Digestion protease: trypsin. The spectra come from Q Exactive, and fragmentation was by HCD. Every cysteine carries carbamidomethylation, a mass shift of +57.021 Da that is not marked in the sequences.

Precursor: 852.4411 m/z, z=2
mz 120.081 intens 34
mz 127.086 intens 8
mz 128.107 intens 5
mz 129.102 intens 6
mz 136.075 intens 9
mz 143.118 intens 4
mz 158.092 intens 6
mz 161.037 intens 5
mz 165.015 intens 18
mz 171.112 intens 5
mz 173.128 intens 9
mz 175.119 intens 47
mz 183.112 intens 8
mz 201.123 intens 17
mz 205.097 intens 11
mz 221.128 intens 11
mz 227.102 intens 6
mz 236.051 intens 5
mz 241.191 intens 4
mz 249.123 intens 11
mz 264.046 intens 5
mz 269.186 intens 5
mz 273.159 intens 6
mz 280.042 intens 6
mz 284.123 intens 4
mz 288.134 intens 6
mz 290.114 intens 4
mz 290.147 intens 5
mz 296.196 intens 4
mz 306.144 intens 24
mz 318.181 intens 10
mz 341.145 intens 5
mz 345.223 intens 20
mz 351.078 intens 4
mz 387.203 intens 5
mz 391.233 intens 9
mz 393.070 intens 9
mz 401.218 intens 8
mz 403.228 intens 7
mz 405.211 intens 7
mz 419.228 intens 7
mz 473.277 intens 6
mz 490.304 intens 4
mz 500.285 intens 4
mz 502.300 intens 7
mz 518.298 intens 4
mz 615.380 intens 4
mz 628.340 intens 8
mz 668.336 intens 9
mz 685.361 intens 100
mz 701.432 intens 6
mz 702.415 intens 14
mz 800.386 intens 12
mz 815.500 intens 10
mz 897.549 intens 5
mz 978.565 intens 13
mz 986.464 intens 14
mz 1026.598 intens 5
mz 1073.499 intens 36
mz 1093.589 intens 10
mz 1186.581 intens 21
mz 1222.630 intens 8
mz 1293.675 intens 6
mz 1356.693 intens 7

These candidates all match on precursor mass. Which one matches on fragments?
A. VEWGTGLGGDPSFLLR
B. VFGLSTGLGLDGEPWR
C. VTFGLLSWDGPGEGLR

Option C.

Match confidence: very strong, 99%
Matched peaks:
m/z 175.119: y1
m/z 345.223: y3
m/z 628.340: y6
m/z 685.361: y7
m/z 800.386: y8
m/z 986.464: y9
m/z 1073.499: y10
m/z 1186.581: y11
m/z 1356.693: y13
m/z 201.123: b2
m/z 405.211: b4
m/z 518.298: b5
m/z 158.092: y1-NH3
m/z 668.336: y7-NH3
m/z 183.112: b2-H2O
m/z 387.203: b4-H2O
m/z 500.285: b5-H2O
m/z 173.128: a2
m/z 490.304: a5
m/z 143.118: internal GL-CO
m/z 171.112: internal GL
m/z 205.097: internal FG
m/z 221.128: internal TF-CO
m/z 249.123: internal TF
m/z 284.123: internal PGE
m/z 288.134: internal TFG-H2O
m/z 306.144: internal TFG
m/z 318.181: internal FGL
m/z 341.145: internal GPGE
m/z 419.228: internal TFGL
m/z 120.081: imm(F)